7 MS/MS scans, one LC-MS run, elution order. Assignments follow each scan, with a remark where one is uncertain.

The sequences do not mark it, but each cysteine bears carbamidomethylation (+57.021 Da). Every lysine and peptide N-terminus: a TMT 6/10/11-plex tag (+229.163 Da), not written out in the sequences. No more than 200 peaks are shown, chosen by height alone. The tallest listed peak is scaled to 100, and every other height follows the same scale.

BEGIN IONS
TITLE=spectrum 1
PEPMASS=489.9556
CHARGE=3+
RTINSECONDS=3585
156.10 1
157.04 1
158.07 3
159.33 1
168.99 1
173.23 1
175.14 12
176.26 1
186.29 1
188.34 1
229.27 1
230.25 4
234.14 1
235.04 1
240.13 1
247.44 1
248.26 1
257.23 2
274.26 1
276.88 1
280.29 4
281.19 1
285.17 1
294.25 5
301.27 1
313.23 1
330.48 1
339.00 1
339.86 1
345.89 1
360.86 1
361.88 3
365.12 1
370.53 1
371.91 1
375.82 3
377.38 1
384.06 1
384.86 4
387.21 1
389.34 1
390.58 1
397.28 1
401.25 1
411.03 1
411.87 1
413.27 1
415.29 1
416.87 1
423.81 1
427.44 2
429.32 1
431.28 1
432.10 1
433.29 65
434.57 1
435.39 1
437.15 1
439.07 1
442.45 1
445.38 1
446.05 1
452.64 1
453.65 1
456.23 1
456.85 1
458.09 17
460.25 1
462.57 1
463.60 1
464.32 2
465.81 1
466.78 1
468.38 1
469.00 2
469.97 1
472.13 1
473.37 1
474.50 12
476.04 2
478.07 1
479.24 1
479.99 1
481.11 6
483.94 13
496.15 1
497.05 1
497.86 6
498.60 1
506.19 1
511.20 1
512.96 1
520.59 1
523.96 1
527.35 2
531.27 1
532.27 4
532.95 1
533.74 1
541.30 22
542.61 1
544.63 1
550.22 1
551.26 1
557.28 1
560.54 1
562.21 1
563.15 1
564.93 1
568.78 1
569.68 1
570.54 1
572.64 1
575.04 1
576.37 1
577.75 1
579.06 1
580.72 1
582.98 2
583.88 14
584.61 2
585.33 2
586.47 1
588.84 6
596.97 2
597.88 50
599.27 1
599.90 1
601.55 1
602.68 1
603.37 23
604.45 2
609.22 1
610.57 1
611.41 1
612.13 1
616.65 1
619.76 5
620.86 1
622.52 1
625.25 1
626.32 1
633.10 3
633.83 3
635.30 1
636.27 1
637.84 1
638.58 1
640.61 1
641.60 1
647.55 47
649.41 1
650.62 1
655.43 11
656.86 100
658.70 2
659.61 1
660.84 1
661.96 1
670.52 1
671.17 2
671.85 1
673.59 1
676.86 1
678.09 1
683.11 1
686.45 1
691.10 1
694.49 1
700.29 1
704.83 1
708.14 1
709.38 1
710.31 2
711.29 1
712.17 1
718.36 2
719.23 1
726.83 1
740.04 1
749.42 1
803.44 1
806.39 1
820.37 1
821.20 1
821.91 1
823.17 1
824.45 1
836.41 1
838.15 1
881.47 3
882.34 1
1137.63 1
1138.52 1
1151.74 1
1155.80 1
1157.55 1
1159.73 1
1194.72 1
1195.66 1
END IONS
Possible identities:
  KYDESLVR (confidence 0.95)
Monoisotopic mass: 1466.8499 Da
Cleavages seen: 7 of 7
Protein match: peptidylprolyl isomerase (PAPYR_3419, A0ABQ8UMI2)
Protein's organism: Paratrimastix pyriformis
Ion assignments: 158.07 -> y1-NH3; 175.14 -> y1; 294.25 -> b1^2; 375.82 -> b2^2; 433.29 -> b3^2; 474.50 -> y4; 483.94 -> precursor-H2O^3; 497.86 -> b4^2; 532.27 -> b5-H2O^2; 541.30 -> b5^2; 585.33 -> y5-H2O; 586.47 -> y5-H2O+i; 588.84 -> b6-H2O^2; 597.88 -> b6^2; 603.37 -> y5; 604.45 -> y5+i; 647.55 -> b7^2; 881.47 -> y7; 882.34 -> y7+i

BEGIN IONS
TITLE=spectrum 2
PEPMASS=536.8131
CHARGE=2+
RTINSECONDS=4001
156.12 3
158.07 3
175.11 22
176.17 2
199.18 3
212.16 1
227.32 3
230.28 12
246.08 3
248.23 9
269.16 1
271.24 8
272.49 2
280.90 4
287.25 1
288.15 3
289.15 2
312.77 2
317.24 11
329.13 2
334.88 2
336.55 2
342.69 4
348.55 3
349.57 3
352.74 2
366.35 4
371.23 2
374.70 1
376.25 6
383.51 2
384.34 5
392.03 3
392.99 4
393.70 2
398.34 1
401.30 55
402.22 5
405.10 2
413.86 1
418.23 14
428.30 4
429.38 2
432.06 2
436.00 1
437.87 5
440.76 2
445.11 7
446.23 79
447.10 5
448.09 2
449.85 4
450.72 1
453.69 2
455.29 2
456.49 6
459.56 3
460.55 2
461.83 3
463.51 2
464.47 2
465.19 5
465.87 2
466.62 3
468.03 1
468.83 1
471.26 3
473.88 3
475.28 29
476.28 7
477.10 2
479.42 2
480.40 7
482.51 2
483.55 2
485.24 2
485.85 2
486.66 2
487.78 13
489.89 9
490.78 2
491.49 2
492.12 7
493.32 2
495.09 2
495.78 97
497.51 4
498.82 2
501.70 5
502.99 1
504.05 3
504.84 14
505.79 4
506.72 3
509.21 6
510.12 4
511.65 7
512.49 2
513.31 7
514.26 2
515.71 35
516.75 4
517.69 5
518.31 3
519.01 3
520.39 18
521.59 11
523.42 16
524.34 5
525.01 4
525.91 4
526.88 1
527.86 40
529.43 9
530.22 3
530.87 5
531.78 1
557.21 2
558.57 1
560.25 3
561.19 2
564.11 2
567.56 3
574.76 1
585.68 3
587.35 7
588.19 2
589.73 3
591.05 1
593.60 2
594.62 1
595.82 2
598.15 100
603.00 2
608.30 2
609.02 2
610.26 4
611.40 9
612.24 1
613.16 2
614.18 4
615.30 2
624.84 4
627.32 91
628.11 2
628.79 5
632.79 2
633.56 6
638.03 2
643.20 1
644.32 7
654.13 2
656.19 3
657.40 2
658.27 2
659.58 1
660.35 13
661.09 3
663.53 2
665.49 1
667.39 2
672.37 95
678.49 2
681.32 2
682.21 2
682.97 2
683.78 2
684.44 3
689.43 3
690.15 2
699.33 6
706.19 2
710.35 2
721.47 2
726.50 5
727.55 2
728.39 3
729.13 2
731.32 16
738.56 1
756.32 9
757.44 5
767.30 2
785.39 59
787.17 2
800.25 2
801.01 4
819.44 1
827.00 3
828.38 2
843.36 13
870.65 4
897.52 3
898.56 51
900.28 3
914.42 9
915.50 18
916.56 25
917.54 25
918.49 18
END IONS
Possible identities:
  SEPEILR (confidence 0.75)
  SEPELLR (confidence 0.15)
Ion assignments, assuming the first: 175.11 -> y1; 271.24 -> y2-NH3; 288.15 -> y2; 317.24 -> b1; 401.30 -> y3; 402.22 -> y3+i; 418.23 -> a2; 428.30 -> b2-H2O; 429.38 -> b2-H2O+i; 446.23 -> b2; 447.10 -> b2+i; 513.31 -> y4-NH3; 514.26 -> y4-NH3+i; 527.86 -> precursor-H2O^2; 627.32 -> y5; 672.37 -> b4; 756.32 -> y6; 785.39 -> b5; 898.56 -> b6

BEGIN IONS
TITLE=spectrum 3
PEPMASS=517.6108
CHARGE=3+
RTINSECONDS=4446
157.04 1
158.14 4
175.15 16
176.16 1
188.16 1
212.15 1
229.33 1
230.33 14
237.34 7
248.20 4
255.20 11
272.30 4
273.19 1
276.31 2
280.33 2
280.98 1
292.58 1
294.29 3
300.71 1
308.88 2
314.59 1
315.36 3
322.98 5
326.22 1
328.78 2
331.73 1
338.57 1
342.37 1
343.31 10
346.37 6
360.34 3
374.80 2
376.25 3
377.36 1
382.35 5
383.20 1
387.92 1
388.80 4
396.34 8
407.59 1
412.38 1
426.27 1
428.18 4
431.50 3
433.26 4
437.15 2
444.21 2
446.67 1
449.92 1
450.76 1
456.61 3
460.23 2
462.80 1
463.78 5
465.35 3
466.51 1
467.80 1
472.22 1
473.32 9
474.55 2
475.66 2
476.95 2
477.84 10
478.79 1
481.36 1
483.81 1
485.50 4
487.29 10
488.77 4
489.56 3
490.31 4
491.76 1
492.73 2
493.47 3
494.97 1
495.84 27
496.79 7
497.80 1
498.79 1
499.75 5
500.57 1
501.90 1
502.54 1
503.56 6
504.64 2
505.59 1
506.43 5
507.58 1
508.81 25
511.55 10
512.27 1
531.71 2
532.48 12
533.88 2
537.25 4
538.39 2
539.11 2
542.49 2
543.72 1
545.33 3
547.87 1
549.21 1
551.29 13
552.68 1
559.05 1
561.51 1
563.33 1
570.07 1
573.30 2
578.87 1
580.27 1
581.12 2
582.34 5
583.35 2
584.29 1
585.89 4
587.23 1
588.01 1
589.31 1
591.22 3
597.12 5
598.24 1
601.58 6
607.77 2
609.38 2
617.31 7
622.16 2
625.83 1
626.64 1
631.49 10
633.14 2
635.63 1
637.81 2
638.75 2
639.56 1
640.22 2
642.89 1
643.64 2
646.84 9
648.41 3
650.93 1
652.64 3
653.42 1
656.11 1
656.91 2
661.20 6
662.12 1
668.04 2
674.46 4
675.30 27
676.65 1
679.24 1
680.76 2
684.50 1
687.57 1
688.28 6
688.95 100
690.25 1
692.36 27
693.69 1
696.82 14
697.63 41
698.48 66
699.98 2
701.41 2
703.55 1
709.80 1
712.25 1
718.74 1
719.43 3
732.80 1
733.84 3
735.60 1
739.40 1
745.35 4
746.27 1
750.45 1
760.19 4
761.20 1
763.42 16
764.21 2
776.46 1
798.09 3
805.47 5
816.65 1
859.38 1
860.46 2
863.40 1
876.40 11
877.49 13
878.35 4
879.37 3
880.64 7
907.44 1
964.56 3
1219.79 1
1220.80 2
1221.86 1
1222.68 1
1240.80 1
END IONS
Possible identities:
  KGFYFCDR (confidence 0.85)
Monoisotopic mass: 1549.8117 Da
Cleavages seen: 5 of 7
Protein match: glutamate--tRNA ligase (PAPYR_6554, A0ABQ8UM84)
Protein's organism: Paratrimastix pyriformis
Ion assignments: 158.14 -> y1-NH3; 175.15 -> y1; 396.34 -> b3^2; 477.84 -> b4^2; 551.29 -> b5^2; 597.12 -> y4; 598.24 -> y4+i; 631.49 -> b6^2; 688.95 -> b7^2; 760.19 -> y5; 761.20 -> y5+i; 763.42 -> a3

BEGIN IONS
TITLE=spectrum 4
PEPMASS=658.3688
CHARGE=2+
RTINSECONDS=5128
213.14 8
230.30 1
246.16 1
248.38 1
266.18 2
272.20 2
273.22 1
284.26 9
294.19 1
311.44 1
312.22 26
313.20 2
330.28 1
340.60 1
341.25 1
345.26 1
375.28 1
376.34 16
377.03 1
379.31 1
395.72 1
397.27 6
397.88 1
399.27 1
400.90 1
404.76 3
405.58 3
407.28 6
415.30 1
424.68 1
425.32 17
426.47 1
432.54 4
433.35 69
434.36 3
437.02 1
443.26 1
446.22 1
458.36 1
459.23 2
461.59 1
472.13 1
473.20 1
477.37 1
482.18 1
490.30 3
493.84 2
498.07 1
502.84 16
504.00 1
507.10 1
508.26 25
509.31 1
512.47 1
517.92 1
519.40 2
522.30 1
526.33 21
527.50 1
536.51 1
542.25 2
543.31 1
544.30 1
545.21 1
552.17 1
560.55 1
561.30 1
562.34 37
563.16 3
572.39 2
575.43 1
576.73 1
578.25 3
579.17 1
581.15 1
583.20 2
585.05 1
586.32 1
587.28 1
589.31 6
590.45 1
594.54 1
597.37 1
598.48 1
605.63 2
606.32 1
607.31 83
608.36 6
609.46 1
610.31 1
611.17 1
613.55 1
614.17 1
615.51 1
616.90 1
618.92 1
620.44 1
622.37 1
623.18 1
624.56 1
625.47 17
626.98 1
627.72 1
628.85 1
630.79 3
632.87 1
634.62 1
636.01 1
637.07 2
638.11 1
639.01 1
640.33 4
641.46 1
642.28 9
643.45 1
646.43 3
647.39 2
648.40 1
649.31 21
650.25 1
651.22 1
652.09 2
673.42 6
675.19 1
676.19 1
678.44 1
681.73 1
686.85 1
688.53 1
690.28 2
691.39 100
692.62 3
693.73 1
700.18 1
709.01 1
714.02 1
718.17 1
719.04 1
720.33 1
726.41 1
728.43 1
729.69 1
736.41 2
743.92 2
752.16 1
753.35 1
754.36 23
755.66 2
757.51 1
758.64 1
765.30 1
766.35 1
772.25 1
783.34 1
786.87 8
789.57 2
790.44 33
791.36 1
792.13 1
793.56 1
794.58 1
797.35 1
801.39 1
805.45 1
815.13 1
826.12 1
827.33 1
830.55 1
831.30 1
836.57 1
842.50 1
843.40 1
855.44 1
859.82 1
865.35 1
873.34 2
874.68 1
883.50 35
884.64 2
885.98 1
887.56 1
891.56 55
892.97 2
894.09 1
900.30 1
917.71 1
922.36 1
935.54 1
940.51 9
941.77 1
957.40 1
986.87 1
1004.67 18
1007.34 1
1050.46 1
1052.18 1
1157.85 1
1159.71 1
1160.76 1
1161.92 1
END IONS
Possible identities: unidentified

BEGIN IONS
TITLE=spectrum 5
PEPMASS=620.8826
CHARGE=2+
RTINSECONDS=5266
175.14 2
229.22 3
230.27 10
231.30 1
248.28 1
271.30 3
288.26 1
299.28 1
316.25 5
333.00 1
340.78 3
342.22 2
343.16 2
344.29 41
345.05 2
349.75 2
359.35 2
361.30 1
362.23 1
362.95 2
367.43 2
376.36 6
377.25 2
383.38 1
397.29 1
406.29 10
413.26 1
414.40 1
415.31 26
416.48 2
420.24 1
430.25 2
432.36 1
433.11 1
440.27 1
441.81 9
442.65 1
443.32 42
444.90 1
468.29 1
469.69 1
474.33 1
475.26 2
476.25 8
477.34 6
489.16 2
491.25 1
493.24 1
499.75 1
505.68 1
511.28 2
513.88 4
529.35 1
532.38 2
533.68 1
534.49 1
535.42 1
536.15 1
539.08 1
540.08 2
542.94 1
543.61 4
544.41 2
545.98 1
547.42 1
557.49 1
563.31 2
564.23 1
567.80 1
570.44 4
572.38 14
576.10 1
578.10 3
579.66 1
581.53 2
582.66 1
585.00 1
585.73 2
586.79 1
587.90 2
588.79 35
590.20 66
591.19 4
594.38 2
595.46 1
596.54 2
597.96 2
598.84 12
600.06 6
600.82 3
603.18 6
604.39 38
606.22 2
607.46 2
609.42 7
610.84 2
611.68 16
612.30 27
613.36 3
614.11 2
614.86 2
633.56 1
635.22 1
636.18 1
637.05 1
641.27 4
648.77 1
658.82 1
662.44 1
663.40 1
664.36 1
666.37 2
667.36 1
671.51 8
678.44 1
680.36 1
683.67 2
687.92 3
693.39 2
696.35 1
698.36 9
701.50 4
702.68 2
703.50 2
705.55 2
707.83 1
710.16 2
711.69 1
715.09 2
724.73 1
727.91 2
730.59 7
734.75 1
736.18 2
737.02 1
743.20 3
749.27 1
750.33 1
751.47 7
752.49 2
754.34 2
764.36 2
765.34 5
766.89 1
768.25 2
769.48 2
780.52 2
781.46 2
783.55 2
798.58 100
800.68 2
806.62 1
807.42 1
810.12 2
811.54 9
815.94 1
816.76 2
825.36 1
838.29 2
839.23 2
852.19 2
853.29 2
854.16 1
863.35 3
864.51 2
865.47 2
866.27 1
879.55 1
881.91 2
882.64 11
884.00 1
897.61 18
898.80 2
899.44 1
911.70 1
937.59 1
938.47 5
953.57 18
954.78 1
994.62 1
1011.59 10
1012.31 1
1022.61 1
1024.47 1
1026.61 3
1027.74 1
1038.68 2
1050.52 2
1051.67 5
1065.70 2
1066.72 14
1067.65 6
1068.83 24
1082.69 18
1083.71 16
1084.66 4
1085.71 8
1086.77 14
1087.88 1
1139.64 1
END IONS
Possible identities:
  TAAPAVAAALR (confidence 0.90)
Monoisotopic mass: 1239.7502 Da
Cleavages seen: 5 of 10
Protein match: Uncharacterized protein (PAPYR_2277, A0ABQ8UQ15)
Protein's organism: Paratrimastix pyriformis
Ion assignments: 271.30 -> y2-NH3; 342.22 -> y3-NH3; 359.35 -> y3; 430.25 -> y4; 570.44 -> b4; 611.68 -> precursor-H2O^2; 671.51 -> y7; 751.47 -> y8-NH3; 752.49 -> y8-NH3+i; 811.54 -> b7; 882.64 -> b8; 953.57 -> b9; 1066.72 -> b10; 1067.65 -> b10+i

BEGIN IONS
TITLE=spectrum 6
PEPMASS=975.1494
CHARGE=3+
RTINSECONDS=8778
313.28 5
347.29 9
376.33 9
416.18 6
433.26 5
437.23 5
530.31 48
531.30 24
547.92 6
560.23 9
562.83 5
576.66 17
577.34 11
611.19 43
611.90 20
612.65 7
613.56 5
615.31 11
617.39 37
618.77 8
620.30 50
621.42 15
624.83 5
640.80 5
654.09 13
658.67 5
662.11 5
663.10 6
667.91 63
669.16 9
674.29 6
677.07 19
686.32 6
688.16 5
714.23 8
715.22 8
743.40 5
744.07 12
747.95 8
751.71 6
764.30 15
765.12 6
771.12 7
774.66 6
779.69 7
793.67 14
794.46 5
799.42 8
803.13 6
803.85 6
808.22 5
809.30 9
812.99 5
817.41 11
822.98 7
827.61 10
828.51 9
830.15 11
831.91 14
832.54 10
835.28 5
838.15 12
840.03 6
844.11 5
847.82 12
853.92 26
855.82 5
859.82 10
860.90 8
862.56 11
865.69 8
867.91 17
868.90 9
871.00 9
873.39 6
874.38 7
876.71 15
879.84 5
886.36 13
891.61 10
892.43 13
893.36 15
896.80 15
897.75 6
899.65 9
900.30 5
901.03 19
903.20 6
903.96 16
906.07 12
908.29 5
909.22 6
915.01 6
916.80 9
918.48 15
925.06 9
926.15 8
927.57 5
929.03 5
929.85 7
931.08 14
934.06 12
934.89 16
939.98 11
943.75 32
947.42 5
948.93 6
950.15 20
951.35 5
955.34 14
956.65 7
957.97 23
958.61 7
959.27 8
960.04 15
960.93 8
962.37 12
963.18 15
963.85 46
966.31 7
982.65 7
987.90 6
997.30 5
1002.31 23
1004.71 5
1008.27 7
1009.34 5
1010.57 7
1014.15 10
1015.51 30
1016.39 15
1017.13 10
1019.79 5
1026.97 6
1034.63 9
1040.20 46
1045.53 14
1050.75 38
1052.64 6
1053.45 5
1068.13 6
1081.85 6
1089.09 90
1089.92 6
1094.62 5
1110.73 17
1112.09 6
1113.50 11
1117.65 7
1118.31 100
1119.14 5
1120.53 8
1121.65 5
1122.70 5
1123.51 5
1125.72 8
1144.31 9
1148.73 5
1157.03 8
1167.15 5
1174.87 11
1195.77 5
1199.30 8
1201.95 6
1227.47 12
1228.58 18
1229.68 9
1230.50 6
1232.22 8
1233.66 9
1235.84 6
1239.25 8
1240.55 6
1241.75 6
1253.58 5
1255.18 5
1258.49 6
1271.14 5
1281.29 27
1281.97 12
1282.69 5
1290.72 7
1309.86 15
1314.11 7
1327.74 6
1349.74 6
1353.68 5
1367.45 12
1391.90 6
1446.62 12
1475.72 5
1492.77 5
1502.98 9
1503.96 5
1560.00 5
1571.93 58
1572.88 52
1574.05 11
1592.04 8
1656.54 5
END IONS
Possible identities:
  ADAQAEAEHSLPFVDVDYDVLFSR (confidence 0.80)
Ion assignments: 416.18 -> b2; 615.31 -> b4; 620.30 -> b10^2; 677.07 -> b11^2; 686.32 -> b5; 886.36 -> b7 or y15^2; 899.65 -> y7; 906.07 -> b15^2; 955.34 -> y16^2 or b16^2; 1015.51 -> b8; 1016.39 -> b8+i; 1113.50 -> y9; 1228.58 -> y10; 1229.68 -> y10+i; 1327.74 -> y11; 1571.93 -> y13; 1572.88 -> y13+i

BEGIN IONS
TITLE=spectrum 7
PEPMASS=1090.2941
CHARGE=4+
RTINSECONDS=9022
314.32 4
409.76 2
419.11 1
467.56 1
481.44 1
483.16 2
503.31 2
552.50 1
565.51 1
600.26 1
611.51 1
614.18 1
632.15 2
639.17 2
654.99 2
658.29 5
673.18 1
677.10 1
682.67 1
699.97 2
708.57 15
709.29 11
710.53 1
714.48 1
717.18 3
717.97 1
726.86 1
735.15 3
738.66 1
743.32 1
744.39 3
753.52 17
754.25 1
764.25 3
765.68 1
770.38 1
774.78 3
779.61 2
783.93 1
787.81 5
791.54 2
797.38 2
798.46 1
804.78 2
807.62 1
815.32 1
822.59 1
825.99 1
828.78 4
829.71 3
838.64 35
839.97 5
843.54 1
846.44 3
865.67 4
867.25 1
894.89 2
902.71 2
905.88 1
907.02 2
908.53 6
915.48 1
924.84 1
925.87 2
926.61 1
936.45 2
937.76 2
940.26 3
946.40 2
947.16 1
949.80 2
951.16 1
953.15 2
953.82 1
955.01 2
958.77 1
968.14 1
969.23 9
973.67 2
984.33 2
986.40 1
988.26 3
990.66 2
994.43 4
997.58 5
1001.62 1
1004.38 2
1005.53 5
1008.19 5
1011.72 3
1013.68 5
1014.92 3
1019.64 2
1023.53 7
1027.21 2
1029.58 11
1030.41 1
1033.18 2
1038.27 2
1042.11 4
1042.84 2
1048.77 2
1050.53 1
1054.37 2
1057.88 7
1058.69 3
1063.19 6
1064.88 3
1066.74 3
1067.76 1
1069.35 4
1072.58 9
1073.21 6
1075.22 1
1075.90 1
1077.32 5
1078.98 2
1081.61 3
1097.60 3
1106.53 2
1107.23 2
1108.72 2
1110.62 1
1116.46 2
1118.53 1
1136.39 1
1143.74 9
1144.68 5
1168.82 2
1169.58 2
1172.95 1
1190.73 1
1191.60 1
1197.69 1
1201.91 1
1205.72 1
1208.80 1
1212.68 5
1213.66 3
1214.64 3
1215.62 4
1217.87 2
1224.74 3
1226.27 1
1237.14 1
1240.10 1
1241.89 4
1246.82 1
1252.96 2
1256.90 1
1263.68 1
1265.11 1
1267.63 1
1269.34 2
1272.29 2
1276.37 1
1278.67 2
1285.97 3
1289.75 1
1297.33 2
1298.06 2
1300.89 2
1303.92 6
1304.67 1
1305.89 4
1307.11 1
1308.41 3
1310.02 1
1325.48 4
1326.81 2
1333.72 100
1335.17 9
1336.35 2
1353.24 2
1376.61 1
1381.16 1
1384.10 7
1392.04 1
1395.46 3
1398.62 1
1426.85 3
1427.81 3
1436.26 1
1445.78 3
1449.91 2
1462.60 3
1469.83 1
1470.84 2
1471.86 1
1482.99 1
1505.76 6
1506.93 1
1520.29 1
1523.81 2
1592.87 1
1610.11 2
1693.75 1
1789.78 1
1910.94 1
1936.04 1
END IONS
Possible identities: no peptide assigned

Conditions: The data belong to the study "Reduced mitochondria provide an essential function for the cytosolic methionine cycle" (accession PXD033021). Taxonomy: Paratrimastix pyriformis. Recorded for this sample: material: cells; tmt channels: differential centrifugation subcellular fractions (LOPIT). The enzyme used for digestion was trypsin. Spectra were acquired by CID fragmentation; the instrument was Orbitrap Fusion. Fragments were measured at unit resolution, so match them within 0.5 m/z.